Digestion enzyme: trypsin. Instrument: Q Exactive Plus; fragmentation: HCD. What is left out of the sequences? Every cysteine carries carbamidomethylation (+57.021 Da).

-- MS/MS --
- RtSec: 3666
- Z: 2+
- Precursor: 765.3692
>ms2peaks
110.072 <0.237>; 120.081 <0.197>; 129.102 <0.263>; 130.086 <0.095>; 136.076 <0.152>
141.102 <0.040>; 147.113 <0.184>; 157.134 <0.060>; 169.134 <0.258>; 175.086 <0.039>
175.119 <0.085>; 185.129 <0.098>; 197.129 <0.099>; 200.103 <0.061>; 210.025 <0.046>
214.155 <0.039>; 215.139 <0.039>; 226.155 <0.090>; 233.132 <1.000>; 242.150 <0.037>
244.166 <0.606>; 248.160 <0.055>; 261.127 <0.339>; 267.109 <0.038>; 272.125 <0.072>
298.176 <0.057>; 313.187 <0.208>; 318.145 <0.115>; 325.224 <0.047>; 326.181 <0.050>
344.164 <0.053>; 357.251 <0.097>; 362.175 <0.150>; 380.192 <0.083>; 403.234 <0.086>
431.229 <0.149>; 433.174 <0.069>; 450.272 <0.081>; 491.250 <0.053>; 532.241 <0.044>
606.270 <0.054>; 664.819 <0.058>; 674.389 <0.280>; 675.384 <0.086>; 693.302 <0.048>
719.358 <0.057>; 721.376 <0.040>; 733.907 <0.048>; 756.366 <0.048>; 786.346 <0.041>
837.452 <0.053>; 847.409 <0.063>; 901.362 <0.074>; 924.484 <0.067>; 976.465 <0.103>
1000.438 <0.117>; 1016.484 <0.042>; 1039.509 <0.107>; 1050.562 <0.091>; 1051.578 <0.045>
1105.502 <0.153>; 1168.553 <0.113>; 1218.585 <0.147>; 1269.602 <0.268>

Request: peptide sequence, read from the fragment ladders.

The neutral mass is 1528.724 Da for the 2+ precursor at m/z 765.3692.

y ladder, read from the C-terminal end, beginning with water plus a proton (19.018):
y1 147.113: +128.095 = K
y2 244.166: +97.053 = P
y3 357.251: +113.085 = L/I
y ion 674.389: +317.138 = maybe M + W; order not shown
y ion 837.452: +163.063 = Y
y ion 924.484: +87.032 = S
y ion 1039.509: +115.025 = D
y ion 1168.553: +129.044 = E
y ion 1269.602: +101.049 = T
From the end of the y ladder to the whole peptide (MH+): 260.13 = maybe L/I + M(+15.99), or P + Y; order not shown

The b-ion series, read from the N-terminus, with a start of 1.007 (one proton):
b2 261.127: +260.120 = maybe L/I + M(+15.99), or P + Y; order not shown
b3 362.175: +101.048 = T

Putting the steps together: {260.120}TEDSY{317.138}LPK. This is not a full sequence. Leu and Ile weigh the same, so both are written L.

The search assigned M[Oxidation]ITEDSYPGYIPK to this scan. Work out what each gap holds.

The gap of 260.120 is M[Oxidation]I, calculated 260.119.
The gap of 317.138 is PGY, calculated 317.138.
Calculated mass 1528.712 Da; observed 1528.724 Da.

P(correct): 99%
Peak annotations: 233.132: a2, 244.166: y2, 261.127: b2, 674.389: y6, 1269.602: y11, 129.102: y1-H2O, 147.113: y1, 136.076: Y immonium, 362.175: b3, 431.229: int PGYI, 318.145: int YPG, 1168.553: y10, 1039.509: y9, 197.129: b2-CH4SO, 357.251: y3, 130.086: y1-NH3, 226.155: y2-H2O, 924.484: y8, 298.176: b3-CH4SO, 837.452: y7, 344.164: b3-H2O, 756.366: p-H2O^2, 215.139: int IT